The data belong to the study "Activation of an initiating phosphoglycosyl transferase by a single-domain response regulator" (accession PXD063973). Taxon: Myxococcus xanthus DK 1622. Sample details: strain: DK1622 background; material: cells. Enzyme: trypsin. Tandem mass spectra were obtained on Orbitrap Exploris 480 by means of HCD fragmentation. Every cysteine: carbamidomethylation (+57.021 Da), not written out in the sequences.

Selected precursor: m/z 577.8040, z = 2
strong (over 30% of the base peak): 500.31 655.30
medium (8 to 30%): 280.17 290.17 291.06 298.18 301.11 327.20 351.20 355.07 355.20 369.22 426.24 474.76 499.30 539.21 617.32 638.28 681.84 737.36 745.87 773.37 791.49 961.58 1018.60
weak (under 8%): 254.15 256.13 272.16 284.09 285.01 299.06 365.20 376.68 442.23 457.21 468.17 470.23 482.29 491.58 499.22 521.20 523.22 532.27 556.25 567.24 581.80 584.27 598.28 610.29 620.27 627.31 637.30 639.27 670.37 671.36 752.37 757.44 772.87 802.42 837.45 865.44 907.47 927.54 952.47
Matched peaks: 290.17 -> y3 +SAL, 500.31 -> y5 +PI, 757.44 -> y8 +TGV, 301.11 -> b3 +AND, 499.22 -> b5 +PT, 655.30 -> b7 +GV, 752.37 -> b8 +P, 865.44 -> b9 +I, 952.47 -> b10 +S, 272.16 -> y3-H2O, 482.29 -> y5-H2O, 284.09 -> b3-NH3, 539.21 -> b6-NH3, 637.30 -> b7-H2O, 638.28 -> b7-NH3, 627.31 -> a7, 837.45 -> a9, 254.15 -> int GVP, 256.13 -> int PTG, 280.17 -> int PIS-H2O, 298.18 -> int PIS, 355.20 -> int PTGV, 369.22 -> int PISA
Peptide: ANDPTGVPISAL
Match confidence: almost certain
Also possible: none found
Precursor mass error: -3.9 ppm; Bonds covered: 7 of 11; Protein match: Phosphoenolpyruvate carboxykinase [GTP] (pckG, Q1DCV2); Species: Myxococcus xanthus; Specificity: one end was not made by the enzyme